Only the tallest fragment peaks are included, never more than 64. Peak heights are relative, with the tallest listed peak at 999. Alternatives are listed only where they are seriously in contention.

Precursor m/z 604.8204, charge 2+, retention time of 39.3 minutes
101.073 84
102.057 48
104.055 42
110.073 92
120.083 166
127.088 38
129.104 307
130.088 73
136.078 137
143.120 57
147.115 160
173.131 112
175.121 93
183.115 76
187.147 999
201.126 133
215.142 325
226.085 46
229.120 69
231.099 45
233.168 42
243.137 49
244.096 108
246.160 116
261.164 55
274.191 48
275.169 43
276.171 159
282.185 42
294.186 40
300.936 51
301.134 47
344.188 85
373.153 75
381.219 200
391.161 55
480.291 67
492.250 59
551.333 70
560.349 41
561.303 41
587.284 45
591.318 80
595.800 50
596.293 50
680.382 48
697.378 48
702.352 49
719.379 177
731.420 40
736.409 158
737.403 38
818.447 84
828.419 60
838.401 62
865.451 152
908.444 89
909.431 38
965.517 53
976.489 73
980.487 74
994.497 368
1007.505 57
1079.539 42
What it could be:
#1 DQKTQNISFK (weak)
Measured neutral mass: 1207.626 Da
Assigned peaks: imm(Q) 101.073; imm(F) 120.083; y1-H2O 129.104; y1-NH3 130.088; y1 147.115; b2-H2O 226.085; b2 244.096; y2 294.186; y3 381.219; y5-NH3 591.318; y6-NH3 719.379; y6 736.409

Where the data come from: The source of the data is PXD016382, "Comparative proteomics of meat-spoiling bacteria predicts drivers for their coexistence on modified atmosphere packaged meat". Experimental condition: material: bacterial cells; medium: meat simulation medium; time: exponential growth phase. The sample was digested using trypsin. MS/MS on Q Exactive HF-X, fragmentation by HCD.